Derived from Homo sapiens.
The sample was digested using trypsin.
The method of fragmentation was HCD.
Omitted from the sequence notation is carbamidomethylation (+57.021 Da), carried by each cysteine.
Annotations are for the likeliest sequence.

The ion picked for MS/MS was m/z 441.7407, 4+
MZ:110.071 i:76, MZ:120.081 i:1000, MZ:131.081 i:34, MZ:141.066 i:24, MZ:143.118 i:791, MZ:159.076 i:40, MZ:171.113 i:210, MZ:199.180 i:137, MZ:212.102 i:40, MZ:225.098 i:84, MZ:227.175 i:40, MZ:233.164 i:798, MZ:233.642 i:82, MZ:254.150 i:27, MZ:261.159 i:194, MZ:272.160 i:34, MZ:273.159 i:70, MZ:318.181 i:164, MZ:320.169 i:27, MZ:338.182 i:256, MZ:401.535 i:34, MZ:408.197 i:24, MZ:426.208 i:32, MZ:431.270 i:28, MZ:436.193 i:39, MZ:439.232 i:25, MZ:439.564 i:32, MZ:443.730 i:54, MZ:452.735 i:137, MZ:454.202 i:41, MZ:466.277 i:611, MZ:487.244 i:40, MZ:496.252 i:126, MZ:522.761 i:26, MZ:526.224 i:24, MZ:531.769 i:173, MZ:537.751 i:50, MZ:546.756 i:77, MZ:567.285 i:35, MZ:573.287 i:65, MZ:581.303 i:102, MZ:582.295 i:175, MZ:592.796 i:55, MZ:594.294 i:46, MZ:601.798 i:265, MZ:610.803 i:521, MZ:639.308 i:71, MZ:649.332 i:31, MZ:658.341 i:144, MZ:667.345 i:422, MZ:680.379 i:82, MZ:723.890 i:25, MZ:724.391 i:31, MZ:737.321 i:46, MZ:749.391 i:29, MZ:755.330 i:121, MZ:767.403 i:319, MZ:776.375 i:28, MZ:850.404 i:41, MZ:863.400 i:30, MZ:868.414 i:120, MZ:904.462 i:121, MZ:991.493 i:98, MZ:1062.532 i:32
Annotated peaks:
y3	466.277
y3^2	233.642
y4	581.303
y6	767.403
y7	904.462
y7^2	452.735
y8	991.493
y8^2	496.252
y9	1062.532
y9^2	531.769
y10^2	582.295
y11^2	610.803
y12^2	667.345
y13^2	723.890
b2	171.113
b3	318.181
b4	431.270
y6-H2O	749.391
y7-H2O^2	443.730
y8-H2O^2	487.244
y9-H2O^2	522.761
y10-H2O^2	573.287
y11-H2O^2	601.798
y12-H2O^2	658.341
a2	143.118
internal GT-CO	131.081
internal GT-H2O	141.066
internal GT	159.076
internal IL-CO	199.180
internal SH	225.098
internal IL	227.175
internal LF-CO	233.164
internal LGT-H2O	254.150
internal LF	261.159
internal LGT	272.160
internal YR	320.169
Imm-H	110.071
Imm-F	120.081
y13^2+i	724.391
Best hit: GLFILGTASHSVDYRK
Confidence in the match: confident, 99%
Modified residues: none
Elemental formula: C80H126N22O23
Theoretical neutral mass: 1762.9366 Da
Mass error: -1.7 ppm
Intensity explained: 83%
Bonds covered: 11 of 15
Protein match: FAD-dependent oxidoreductase domain-containing protein 2 (FOXRED2, Q8IWF2)
Neutral mass: 1762.934 Da
Order not fixed by the main ion series: G1-L2, S11-V12, Y14-K16